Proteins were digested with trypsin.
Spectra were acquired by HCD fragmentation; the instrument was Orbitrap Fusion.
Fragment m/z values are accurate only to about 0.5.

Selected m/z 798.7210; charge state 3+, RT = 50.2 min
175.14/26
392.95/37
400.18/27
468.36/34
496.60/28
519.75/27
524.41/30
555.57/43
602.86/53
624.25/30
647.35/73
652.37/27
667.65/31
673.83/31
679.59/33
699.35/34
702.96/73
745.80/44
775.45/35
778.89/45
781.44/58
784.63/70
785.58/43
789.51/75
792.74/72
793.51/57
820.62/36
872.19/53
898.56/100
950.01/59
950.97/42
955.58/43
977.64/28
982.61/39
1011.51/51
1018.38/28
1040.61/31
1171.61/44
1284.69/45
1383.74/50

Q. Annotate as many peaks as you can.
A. 175.14 (y1 +R) | 647.35 (y6) | 784.63 (y7 +H) | 392.95 (y7^2) | 898.56 (y8 +N) | 1011.51 (y9 +I) | 778.89 (y14^2) | 872.19 (y16^2 +SV) | 950.01 (y18^2 +GV) | 775.45 (y22^3) | 652.37 (b7) | 1171.61 (b12) | 1284.69 (b13 +L) | 1383.74 (b14 +V) | 519.75 (y14^3 or b11-H2O^2) | 1018.38 (b20^2 or y19^2) | 792.74 (parent-H2O^3) | 785.58 (y7+i)

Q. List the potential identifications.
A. AAESHGVSVMSDLVINHTADNAR
Certainty: 99%

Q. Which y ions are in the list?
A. y1, y6, y7, y8, y9, y14, y16, y18 and y22.